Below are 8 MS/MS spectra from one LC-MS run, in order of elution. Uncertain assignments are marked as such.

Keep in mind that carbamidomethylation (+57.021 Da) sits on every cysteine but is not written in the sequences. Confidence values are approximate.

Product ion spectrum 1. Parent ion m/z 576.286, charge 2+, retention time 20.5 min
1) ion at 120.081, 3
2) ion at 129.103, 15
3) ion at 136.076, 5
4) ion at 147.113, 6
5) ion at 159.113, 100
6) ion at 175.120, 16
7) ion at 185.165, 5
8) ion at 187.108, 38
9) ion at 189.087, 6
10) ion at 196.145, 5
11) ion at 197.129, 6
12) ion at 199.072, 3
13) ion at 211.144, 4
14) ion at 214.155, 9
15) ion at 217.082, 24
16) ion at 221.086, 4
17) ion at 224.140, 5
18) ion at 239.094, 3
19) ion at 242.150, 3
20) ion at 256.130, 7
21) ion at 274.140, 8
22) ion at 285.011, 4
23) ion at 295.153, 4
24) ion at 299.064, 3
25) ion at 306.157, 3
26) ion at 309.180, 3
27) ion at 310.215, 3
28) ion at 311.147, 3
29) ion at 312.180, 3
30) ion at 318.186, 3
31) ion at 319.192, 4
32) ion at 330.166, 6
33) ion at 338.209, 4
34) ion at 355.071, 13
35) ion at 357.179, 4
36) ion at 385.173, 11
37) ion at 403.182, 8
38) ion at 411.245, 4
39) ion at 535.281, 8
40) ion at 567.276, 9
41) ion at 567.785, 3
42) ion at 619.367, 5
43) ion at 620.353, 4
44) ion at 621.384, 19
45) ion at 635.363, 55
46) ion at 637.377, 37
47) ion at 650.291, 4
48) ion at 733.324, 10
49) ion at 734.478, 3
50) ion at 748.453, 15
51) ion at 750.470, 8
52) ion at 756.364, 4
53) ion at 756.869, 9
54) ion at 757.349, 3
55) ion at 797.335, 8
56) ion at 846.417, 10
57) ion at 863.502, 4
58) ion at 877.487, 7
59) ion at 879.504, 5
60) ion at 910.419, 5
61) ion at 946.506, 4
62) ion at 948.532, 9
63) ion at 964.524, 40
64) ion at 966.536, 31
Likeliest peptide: QLIM(ox)QSEMR (high, 90%)
Intensity explained: 11%
Ion assignments:
- y1, 175.12
- a2, 214.16
- b2-H2O, 224.14
- b2, 242.15
- y2, 306.16
- b3-NH3, 338.21
- prec-H2O(2+), 567.28
- y5, 650.29
- y6, 797.34
- b7, 846.42
- y7, 910.42

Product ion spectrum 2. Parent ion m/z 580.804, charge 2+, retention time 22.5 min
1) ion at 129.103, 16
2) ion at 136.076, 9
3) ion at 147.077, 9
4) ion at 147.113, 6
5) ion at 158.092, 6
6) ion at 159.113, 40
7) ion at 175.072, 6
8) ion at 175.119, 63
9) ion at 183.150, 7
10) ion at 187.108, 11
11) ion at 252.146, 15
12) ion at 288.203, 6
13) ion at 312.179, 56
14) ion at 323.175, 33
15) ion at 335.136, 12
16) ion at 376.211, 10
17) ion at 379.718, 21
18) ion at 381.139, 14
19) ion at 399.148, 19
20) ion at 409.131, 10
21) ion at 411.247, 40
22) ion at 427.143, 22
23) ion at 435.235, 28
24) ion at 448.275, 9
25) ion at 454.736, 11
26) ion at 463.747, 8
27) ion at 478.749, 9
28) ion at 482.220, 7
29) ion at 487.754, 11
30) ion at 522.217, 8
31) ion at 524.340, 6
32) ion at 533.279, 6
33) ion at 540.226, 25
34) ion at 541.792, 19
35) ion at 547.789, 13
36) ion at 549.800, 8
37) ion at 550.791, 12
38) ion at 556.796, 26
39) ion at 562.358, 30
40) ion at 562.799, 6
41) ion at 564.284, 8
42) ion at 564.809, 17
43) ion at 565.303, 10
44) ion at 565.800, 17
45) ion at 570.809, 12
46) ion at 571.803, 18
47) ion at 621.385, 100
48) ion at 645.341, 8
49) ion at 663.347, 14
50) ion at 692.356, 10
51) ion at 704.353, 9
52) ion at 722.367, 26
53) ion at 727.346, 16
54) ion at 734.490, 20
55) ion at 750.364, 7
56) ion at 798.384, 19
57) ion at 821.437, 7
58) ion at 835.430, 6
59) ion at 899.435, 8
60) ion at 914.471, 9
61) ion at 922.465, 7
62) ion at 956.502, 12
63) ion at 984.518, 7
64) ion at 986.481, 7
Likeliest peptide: YAMRDLVHR (very high, 99%)
Intensity explained: 24%
Ion assignments:
- immonium Y, 136.08
- y1-NH3, 158.09
- y1, 175.12
- y2, 312.18
- y3, 411.25
- y7(2+), 463.75
- y4, 524.34
- prec-H2O(2+), 571.80
- a6, 722.37
- b6, 750.36
- b8, 986.48

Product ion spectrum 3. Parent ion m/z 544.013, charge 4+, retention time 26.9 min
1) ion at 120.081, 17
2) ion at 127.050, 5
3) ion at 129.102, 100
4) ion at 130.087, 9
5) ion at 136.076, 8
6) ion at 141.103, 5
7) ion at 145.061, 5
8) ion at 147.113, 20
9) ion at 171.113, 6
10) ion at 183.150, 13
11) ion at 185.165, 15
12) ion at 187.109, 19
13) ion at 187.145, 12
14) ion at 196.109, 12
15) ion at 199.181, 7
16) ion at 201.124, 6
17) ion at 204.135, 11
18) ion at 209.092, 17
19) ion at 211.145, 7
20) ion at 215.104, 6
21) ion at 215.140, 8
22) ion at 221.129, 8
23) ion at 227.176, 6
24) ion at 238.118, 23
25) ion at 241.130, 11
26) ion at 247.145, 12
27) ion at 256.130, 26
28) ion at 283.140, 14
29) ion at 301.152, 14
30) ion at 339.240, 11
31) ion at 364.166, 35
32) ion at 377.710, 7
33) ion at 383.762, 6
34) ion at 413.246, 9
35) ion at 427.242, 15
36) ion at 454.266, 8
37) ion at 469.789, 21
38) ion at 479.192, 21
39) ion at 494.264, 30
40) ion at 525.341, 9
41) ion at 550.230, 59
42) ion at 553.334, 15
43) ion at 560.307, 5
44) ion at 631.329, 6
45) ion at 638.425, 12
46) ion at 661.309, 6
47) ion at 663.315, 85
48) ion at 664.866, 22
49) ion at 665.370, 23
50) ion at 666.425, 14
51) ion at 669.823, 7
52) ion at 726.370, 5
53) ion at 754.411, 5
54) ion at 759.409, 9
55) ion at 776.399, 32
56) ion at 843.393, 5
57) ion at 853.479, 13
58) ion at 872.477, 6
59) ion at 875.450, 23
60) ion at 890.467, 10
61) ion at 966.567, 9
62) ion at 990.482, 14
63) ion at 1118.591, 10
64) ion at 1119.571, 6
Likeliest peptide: no peptide assigned

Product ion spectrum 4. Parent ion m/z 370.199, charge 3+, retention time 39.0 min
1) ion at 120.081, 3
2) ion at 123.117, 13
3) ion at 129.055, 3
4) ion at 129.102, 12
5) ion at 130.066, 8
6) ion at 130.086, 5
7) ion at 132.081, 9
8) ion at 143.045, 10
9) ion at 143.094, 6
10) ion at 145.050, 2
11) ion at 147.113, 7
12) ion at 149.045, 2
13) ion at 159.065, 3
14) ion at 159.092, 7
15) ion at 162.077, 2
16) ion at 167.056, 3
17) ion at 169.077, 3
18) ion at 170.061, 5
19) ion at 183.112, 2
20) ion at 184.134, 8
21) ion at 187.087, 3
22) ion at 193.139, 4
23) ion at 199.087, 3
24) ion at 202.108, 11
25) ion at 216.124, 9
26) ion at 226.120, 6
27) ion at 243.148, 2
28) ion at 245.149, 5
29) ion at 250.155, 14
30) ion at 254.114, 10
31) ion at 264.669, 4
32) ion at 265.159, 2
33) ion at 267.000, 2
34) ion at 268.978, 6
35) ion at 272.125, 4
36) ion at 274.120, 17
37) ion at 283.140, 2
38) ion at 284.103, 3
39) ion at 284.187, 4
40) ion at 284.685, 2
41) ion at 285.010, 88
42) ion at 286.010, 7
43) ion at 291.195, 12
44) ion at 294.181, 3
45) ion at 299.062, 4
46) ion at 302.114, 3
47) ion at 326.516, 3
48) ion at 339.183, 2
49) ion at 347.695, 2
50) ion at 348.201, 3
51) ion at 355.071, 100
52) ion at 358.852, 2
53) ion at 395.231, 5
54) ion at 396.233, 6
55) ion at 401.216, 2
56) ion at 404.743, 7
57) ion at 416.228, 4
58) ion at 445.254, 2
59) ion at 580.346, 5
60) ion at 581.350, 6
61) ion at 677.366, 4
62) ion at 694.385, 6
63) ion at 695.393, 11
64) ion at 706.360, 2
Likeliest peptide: DWLNGKTFK (high, 90%)
Intensity explained: 16%
Ion assignments:
- immonium F, 120.08
- y1-H2O, 129.10
- y1-NH3, 130.09
- y1, 147.11
- immonium W, 159.09
- a2, 274.12
- b2-H2O, 284.10
- y2, 294.18
- b2, 302.11
- y6-NH3(2+), 339.18
- y6(2+), 347.70
- y3, 395.23
- y5, 580.35
- y6-NH3, 677.37
- y6, 694.39

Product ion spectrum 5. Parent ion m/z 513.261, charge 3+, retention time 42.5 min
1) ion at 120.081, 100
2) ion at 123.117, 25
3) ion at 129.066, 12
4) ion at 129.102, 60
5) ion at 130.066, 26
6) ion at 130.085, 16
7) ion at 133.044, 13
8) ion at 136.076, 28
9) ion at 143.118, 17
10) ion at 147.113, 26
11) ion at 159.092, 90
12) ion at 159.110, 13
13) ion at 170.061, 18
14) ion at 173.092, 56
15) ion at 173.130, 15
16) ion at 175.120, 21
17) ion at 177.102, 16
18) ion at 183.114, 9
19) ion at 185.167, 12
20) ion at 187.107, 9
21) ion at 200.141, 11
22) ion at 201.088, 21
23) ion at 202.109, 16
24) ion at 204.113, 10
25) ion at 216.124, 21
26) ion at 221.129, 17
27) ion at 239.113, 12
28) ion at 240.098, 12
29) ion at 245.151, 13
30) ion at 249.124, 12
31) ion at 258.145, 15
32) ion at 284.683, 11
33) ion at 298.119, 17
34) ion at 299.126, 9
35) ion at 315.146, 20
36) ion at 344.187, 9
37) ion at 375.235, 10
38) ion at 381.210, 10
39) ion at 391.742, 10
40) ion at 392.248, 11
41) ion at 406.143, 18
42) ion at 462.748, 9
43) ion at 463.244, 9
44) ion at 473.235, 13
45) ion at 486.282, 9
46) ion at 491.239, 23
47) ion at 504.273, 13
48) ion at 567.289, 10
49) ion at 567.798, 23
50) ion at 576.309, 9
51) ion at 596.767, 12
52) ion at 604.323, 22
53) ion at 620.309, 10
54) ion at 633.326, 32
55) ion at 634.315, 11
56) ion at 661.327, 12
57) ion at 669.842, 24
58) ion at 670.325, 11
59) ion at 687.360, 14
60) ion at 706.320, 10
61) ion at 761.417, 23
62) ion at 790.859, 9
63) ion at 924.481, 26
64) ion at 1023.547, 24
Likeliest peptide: AEWQVYKEEISR (very high, 99%)
Intensity explained: 32%
Ion assignments:
- immonium Y, 136.08
- immonium W, 159.09
- a2, 173.09
- y1, 175.12
- b2, 201.09
- y3, 375.24
- y6(2+), 381.21
- y7(2+), 462.75
- y4, 504.27
- y9-NH3(2+), 567.80
- y9(2+), 576.31
- y5, 633.33
- y6, 761.42
- y7, 924.48
- y8, 1023.55

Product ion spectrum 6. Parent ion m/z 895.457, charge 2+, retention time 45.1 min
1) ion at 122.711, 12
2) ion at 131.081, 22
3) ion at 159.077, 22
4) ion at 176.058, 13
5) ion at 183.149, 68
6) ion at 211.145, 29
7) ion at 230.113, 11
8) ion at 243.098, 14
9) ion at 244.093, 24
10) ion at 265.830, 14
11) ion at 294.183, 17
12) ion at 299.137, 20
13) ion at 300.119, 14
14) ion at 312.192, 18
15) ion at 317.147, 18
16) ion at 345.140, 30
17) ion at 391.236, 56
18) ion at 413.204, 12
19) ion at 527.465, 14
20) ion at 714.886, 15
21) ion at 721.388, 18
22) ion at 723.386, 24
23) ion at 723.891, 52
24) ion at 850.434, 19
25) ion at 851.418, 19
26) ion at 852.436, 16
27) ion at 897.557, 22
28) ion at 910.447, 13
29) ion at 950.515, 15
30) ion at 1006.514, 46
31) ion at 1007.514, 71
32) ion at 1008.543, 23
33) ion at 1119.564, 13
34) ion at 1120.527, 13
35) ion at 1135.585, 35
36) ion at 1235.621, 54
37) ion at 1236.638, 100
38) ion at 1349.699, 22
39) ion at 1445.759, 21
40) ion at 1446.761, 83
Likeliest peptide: ADGTPITQGVETTQPFK (very high, 99%)
Intensity explained: 36%
Ion assignments:
- a2, 159.08
- b3, 244.09
- y2, 294.18
- int TPI, 312.19
- a4, 317.15
- b4, 345.14
- y3, 391.24
- y13-NH3(2+), 714.89
- y6, 721.39
- y13(2+), 723.39
- y7, 850.43
- y16-NH3(2+), 851.42
- y9, 1006.51
- y11, 1235.62
- y13, 1445.76

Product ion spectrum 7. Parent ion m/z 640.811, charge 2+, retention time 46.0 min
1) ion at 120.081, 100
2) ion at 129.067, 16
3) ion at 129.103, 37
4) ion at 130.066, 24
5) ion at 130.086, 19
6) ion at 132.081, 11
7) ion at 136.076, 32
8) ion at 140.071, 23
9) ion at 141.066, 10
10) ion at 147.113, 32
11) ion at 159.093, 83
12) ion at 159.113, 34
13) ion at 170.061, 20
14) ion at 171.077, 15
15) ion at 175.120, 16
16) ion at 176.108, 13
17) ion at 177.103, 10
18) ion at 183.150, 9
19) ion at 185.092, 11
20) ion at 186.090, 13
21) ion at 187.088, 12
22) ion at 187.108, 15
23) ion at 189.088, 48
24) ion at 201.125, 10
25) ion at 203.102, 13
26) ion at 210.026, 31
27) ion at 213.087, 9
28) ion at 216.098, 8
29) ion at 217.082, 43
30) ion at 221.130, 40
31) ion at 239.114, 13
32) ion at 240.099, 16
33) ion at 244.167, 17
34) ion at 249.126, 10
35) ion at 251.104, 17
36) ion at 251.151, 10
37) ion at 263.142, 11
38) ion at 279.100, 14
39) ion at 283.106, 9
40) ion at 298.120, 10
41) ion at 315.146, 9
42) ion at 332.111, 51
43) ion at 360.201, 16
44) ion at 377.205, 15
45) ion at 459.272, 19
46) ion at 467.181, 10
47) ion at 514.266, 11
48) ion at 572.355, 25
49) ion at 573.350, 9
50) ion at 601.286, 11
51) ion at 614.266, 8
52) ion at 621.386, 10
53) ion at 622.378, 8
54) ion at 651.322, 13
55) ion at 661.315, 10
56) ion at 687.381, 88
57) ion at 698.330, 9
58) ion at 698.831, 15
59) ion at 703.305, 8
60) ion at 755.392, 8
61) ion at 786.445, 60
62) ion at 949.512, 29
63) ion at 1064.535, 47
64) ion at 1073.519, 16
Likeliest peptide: SEDYVDIVQGR (very high, 99%)
Intensity explained: 34%
Ion assignments:
- immonium Y, 136.08
- y1, 175.12
- a2, 189.09
- b2, 217.08
- b3, 332.11
- y3, 360.20
- y4, 459.27
- y5, 572.36
- y6, 687.38
- y7, 786.45
- y8, 949.51
- y9, 1064.54

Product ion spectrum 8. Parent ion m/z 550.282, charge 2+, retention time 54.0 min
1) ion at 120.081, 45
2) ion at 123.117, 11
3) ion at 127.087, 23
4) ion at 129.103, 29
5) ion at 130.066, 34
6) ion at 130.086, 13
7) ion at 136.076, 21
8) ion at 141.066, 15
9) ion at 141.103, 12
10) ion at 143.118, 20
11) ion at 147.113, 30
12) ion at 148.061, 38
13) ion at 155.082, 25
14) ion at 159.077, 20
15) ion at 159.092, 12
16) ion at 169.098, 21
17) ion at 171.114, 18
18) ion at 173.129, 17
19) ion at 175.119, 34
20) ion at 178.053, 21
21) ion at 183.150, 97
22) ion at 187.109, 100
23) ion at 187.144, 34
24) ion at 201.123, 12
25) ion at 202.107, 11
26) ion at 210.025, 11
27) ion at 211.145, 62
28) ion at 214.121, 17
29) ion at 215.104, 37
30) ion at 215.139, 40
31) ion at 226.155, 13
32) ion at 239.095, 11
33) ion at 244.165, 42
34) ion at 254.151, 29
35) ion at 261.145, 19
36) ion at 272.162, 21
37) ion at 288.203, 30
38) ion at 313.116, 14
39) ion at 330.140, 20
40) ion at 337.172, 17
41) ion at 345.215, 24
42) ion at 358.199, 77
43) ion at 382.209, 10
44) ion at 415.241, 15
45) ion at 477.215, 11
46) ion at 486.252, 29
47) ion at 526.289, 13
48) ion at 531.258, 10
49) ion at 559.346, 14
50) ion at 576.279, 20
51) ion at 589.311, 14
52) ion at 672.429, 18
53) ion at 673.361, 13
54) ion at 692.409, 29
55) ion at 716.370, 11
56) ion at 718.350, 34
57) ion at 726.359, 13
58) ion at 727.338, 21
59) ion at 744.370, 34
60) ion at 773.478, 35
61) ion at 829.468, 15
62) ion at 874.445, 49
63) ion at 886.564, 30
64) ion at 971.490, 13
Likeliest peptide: AGPGVEDLWR (high, 90%)
Intensity explained: 12%
Ion assignments:
- immonium W, 159.09
- y1, 175.12
- b5, 382.21
- y8(2+), 486.25
- y4, 589.31
- y5, 718.35
- y7, 874.45
- y8, 971.49
Apparently also in the isolation window: DVLTITLTPK, charge 2, m/z 550.83; its peaks: y1 147.11, b2 215.10, y2 244.17, y3 345.22, y5 559.35, y6 672.43, y7 773.48, y8 886.56

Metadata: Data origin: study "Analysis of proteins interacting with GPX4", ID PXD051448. In terms of species, the sample is from Homo sapiens. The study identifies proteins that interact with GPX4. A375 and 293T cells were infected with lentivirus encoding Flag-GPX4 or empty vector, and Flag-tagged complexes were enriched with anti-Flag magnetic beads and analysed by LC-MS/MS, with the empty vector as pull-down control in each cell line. Sample details: strain: A375; material: cell lysate; genotype: overexpression of Flag-GPX4; extract: anti-Flag immunoprecipitation. Enzyme used for proteolysis: trypsin. Spectra from LTQ Orbitrap, fragmentation method HCD.